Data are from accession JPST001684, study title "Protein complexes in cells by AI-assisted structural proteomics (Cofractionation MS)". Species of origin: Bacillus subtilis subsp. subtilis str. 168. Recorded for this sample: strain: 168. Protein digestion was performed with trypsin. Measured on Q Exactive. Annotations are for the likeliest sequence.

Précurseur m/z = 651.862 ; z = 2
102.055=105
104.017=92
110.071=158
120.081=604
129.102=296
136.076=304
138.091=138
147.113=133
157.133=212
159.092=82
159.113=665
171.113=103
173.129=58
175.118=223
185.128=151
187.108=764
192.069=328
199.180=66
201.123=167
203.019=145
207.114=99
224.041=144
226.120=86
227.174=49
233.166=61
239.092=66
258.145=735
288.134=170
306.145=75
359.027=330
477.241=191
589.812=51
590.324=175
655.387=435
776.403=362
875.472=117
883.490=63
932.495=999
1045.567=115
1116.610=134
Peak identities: 175.12 [y1 +R], 477.24 [y5], 590.32 [y6 +I], 776.40 [y7 +W], 875.47 [y8 +V], 932.50 [y9 +G], 1045.57 [y10 +I], 1116.61 [y11 +A], 187.11 [b2 +SV], 258.15 [b3 +A], 883.49 [b9], 159.11 [a2], 157.13 [internal-AI-CO], 171.11 [internal-VA], 185.13 [internal-AI], 159.09 [immonium W]
Peptide matches:
#1 SVAIGVWIGTGSR: 99%
Molecular formula: C58H95N17O17
Protein's organism: Bacillus subtilis
Observed mass: 1301.709 Da